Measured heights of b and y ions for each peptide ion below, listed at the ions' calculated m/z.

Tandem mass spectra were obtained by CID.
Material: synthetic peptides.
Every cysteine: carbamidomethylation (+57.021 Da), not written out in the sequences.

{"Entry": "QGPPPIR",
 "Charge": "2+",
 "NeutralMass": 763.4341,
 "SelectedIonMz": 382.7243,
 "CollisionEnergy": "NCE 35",
 "mz": [175.119,186.087,241.658,283.140,288.203,290.184,318.695,385.256,482.309,579.361,590.330,636.383],
 "i": [583,69,8,19,110,999,29,17,527,312,15,23],
 "annotation": ["y1","b2","y4^2","b3","y2","y5^2","y6^2","y3","y4","y5","b6","y6"]}

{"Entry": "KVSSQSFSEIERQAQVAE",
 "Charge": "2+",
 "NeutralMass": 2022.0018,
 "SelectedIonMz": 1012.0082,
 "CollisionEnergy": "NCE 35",
 "mz": [315.203,318.166,402.235,446.225,517.262,522.278,530.293,547.280,586.799,617.325,630.315,645.320,689.852,703.849,747.365,753.881,764.394,789.400,801.421,811.394,851.426,853.429,898.427,902.963,930.464,938.482,947.961,980.468,1043.548,1093.552,1172.591,1222.595,1259.623,1378.696,1406.691,1493.723,1506.755,1577.792,1621.782,1705.850,1708.814,1795.846,1804.919,1875.956,1894.914],
 "i": [7,4,5,20,8,3,24,3,3,19,11,11,19,6,12,36,51,150,236,8,30,451,8,999,175,882,76,98,146,72,72,116,185,71,97,139,49,164,28,11,40,75,1,1,17],
 "annotation": ["b3","y3","b4","y4","y5","y9^2","b5","b10^2","y10^2","b6","y11^2","y6","b12^2","y12^2","y13^2","b13^2","b7","b14^2","y7","y14^2","b8","b15^2","y16^2","b16^2","y8","b17^2","y17^2","b9","y9","b10","y10","b11","y11","b12","y12","y13","b13","b14","y14","b15","y15","y16","b16","b17","y17"]}

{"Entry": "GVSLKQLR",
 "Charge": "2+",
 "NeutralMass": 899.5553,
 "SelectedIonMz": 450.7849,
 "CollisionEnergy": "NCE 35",
 "mz": [157.097,175.119,243.158,244.129,272.682,288.203,329.224,357.213,363.729,372.740,416.262,422.274,485.308,544.357,613.367,657.441,726.451,744.473],
 "i": [62,34,107,85,38,57,116,23,51,999,260,52,16,377,27,126,60,291],
 "annotation": ["b2","y1","b5^2","b3","y4^2","y2","y5^2","b4","b7^2","y6^2","y3","y7^2","b5","y4","b6","y5","b7","y6"]}

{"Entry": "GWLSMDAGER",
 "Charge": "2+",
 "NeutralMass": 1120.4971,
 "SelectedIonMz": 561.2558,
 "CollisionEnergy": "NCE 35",
 "mz": [175.119,244.108,274.127,304.162,357.192,361.183,383.163,432.220,439.705,444.224,532.745,547.247,575.265,678.288,690.292,761.329,765.320,818.350,878.404,947.393],
 "i": [15,523,1,31,298,119,12,91,143,220,26,305,90,289,51,68,999,28,579,45],
 "annotation": ["y1","b2","y5^2","y2","b3","y3","y7^2","y4","y8^2","b4","y9^2","y5","b5","y6","b6","b7","y7","b8","y8","b9"]}

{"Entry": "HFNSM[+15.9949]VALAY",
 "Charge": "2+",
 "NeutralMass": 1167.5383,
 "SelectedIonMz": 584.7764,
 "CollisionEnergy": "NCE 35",
 "mz": [182.081,253.118,285.135,317.126,366.202,399.178,402.179,437.239,458.721,486.210,494.239,536.308,633.245,683.343,732.313,770.375,803.350,884.418,916.435,987.472,1031.487],
 "i": [31,93,1,1,23,2,58,20,379,68,999,6,9,1,31,1,69,1,189,75,1],
 "annotation": ["y1","y2","b2","b5^2","y3","b3","b7^2","y4","b8^2","b4","b9^2","y5","b5","y6","b6","y7","b7","y8","b8","b9","y9"]}

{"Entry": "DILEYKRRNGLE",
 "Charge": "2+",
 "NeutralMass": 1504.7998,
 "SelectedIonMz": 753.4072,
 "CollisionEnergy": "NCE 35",
 "mz": [229.118,261.145,318.166,342.202,432.209,436.757,471.245,518.288,537.806,582.810,588.310,594.828,623.339,639.352,679.881,695.894,744.411,762.403,872.506,918.504,1035.569,1074.605,1164.612,1188.648,1245.670,1277.696,1358.754],
 "i": [19,16,5,25,5,14,30,210,61,32,191,56,84,59,486,999,554,5,15,37,18,17,2,4,6,1,6],
 "annotation": ["b2","y2","y3","b3","y4","y7^2","b4","y8^2","b8^2","y9^2","y5","b9^2","b10^2","y10^2","b11^2","y11^2","y6","b6","y7","b7","y8","b8","y9","b9","b10","y10","b11"]}

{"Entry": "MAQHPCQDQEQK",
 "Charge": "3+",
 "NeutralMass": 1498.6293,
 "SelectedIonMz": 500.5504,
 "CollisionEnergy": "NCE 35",
 "mz": [147.113,203.085,234.605,275.171,283.131,324.153,331.143,363.147,388.183,404.214,427.176,468.198,468.202,484.689,516.724,532.273,548.719,565.255,585.254,613.240,647.299,649.283,677.269,684.802,725.286,775.358,853.344,935.389,968.371,1032.442,1096.430,1169.500],
 "i": [4,65,6,26,2,5,13,19,4,13,19,183,183,525,603,56,32,1,160,60,33,449,40,999,3,25,8,6,4,37,2,1],
 "annotation": ["y1","b2","b4^2","y2","b5^2","y5^2","b3","b6^2","y6^2","y3","b7^2","y7^2","b4","b8^2","y8^2","y4","b9^2","b5","y9^2","b10^2","y5","y10^2","b11^2","y11^2","b6","y6","b7","y7","b8","y8","b9","y9"]}

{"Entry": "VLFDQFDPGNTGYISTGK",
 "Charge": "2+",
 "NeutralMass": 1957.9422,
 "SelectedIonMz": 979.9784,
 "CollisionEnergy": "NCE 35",
 "mz": [305.182,360.228,392.214,470.740,475.255,505.298,547.777,603.314,605.291,668.361,678.825,725.383,742.854,750.382,800.368,826.430,865.409,930.444,940.473,962.462,997.495,1019.483,1094.548,1133.526,1209.575,1234.574,1291.595,1356.643,1454.659,1484.702,1567.743,1599.729,1654.775,1746.797,1755.822,1812.844],
 "i": [15,5,104,1,34,101,4,66,5,32,1,114,19,127,23,116,640,17,51,78,38,21,999,60,329,65,13,161,80,43,97,36,30,6,30,9],
 "annotation": ["y3","b3","y4","y9^2","b4","y5","y11^2","b5","y12^2","y6","y13^2","y7","y14^2","b6","y15^2","y8","b7","y17^2","y9","b8","y10","b9","y11","b10","y12","b11","b12","y13","b13","y14","b14","y15","b15","y16","b16","b17"]}